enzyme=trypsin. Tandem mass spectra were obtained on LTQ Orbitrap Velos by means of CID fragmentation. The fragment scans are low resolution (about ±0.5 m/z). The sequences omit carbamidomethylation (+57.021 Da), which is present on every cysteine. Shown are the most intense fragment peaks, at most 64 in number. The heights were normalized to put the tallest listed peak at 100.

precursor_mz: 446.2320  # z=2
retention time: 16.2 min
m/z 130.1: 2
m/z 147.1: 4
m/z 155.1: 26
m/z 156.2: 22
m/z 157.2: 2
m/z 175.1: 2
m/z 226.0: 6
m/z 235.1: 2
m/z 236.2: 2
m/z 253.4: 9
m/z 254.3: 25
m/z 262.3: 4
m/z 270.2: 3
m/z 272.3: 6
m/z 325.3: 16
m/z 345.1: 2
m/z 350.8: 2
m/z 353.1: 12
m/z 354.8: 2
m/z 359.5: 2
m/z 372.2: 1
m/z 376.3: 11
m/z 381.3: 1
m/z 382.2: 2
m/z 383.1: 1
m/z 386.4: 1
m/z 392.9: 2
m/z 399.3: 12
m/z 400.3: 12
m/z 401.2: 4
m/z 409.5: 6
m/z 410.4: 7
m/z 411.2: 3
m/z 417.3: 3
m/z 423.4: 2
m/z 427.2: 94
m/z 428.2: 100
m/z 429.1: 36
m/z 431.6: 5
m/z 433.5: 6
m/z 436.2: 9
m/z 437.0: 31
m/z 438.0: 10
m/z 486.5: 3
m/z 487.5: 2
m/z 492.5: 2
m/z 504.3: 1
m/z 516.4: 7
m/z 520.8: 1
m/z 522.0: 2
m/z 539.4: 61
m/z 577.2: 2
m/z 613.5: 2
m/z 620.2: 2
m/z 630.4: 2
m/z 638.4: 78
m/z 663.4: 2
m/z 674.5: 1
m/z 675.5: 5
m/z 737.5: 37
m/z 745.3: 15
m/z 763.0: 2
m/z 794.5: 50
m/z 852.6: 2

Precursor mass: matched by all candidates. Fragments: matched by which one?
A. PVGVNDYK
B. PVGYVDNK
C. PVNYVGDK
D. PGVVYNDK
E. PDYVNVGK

The answer is PGVVYNDK, option D.

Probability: 0.99
Explained peaks:
m/z 147.1: y1
m/z 155.1: b2
m/z 254.3: b3
m/z 262.3: y2
m/z 270.2: y4²⁺
m/z 325.3: a4
m/z 353.1: b4
m/z 376.3: y3
m/z 437.0: precursor-H2O²⁺
m/z 516.4: b5
m/z 539.4: y4
m/z 613.5: b6-NH3
m/z 630.4: b6
m/z 638.4: y5
m/z 737.5: y6
m/z 745.3: b7
m/z 794.5: y7